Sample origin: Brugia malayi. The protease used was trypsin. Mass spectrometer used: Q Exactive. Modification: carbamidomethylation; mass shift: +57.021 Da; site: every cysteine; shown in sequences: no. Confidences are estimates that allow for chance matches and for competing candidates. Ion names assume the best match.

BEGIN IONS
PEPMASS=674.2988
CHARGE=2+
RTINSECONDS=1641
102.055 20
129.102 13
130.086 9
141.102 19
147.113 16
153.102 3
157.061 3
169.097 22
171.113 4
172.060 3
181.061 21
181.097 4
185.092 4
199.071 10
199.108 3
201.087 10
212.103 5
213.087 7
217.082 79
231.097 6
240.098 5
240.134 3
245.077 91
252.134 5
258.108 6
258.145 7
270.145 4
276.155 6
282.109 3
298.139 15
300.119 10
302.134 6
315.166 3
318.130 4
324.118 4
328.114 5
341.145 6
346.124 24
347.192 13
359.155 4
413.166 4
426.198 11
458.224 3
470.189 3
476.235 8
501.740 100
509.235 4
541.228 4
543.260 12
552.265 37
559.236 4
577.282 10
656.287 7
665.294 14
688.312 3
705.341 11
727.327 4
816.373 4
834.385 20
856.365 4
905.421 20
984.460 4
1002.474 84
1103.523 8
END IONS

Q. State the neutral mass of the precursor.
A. 1346.583 Da [(m/z − 1.00728) × 2].

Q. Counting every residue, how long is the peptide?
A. 12 amino acid residues.

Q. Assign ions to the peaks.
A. 102.055: imm. E, 129.102: y1-H2O, 130.086: y1-NH3, 141.102: internal PA-CO, 147.113: y1, 169.097: internal PA, 171.113: internal TP-CO, 181.097: internal TP-H2O, 199.108: internal TP, 201.087: internal AE, 213.087: internal ET-H2O, 217.082: a2, 231.097: internal ET, 240.098: internal EQ-H2O, 245.077: b2, 252.134: internal TPA-H2O, 258.108: internal EQ, 258.145: y2-H2O, 270.145: internal TPA, 276.155: y2, 298.139: internal PAE, 302.134: internal TEA, 318.130: a3, 328.114: b3-H2O, 341.145: internal EQT-H2O, 346.124: b3, 347.192: y3, 359.155: internal EQT, 426.198: internal PAEQ, 458.224: y4-H2O, 476.235: y4, 501.740: y9++, 543.260: y10-H2O++, 552.265: y10++, 577.282: y5, 656.287: internal PAEQTE, 665.294: parent-H2O++, 688.312: y6-NH3, 705.341: y6, 816.373: y7-H2O, 834.385: y7, 905.421: y8, 984.460: y9-H2O, 1002.474: y9, 1103.523: y10

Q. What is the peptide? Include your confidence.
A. DETPAEQTEAEK (prob. 0.99)

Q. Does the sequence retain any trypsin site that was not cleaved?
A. Count: 0.